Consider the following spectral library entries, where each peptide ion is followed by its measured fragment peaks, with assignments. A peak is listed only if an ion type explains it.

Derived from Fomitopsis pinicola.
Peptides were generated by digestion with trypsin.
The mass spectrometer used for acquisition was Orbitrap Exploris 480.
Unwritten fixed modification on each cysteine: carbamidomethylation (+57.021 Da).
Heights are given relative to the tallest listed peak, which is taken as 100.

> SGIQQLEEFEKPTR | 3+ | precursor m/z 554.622
120.081: 76 <imm F>
175.120: 35 <y_1>
373.220: 100 <y_3>
501.313: 52 <y_4>
574.795: 37 <y_9^2>
629.831: 37 <y_10-H2O^2>
693.848: 59 <b_12^2>
694.355: 84 <y_11-NH3^2>
777.430: 61 <y_6>
906.468: 66 <y_7>
1035.513: 74 <y_8>
1148.596: 39 <y_9>
Confidence: 0.99